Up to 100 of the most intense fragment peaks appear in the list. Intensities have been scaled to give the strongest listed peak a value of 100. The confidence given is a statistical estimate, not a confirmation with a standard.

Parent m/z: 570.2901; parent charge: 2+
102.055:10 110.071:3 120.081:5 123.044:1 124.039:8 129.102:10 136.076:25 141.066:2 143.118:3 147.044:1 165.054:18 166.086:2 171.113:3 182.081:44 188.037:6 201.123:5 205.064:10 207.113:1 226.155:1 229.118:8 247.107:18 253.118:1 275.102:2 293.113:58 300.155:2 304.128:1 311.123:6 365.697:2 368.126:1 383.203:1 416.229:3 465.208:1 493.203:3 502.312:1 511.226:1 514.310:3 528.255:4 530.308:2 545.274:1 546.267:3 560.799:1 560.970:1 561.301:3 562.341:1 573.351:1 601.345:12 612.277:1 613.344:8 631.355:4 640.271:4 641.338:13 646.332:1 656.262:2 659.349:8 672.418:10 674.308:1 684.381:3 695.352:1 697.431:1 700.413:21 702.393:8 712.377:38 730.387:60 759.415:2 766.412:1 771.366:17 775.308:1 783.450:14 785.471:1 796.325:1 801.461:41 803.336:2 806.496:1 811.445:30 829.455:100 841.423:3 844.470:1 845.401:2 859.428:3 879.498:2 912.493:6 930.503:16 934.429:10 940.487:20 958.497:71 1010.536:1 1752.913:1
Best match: EPRYIAVEY
Estimated confidence: almost certain
Mods: none
Monoisotopic mass: 1138.5659 Da
Mass error: -0.2 ppm
Share of listed intensity explained: 74%
Bonds covered: 7 of 8
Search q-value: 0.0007
Protein: HLA class I histocompatibility antigen, alpha chain F (HLA-F, P30511)
Neutral mass: 1138.566 Da
Residues whose order the peaks leave open: P2-R3
Explained peaks: {"a1": 102.055, "Y immonium": 136.076, "int. AV-CO": 143.118, "int. AV": 171.113, "y1": 182.081, "int. VE-CO": 201.123, "int. VE": 229.118, "y2-H2O": 293.113, "int. AVE": 300.155, "y2": 311.123, "b6(2+)": 365.697, "b3": 383.203, "b4-H2O": 528.255, "int. PRYI": 530.308, "b4": 546.267, "int. PRYIA": 601.345, "a5": 631.355, "b5-H2O": 641.338, "b5": 659.349, "int. PRYIAV": 700.413, "a6": 702.393, "b6-H2O": 712.377, "b6": 730.387, "a7": 801.461, "b7-H2O": 811.445, "b7": 829.455, "a8": 930.503, "b8-H2O": 940.487, "b8": 958.497, "y8": 1010.536}

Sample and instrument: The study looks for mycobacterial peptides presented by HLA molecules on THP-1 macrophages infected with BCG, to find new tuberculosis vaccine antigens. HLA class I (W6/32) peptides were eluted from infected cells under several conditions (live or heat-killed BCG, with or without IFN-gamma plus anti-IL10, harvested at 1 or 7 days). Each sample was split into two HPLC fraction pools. Sample details: organism: Homo sapiens infected with Mycobacterium bovis BCG; strain: THP-1; material: macrophage-like cells (PMA-differentiated); treatment: infection with BCG-GFP; extract: HLA class I-bound peptides (W6/32 immunoprecipitation); fraction: pooled even HPLC fractions. There was no protease digestion in this experiment. Tandem mass spectra were obtained on Orbitrap Fusion Lumos.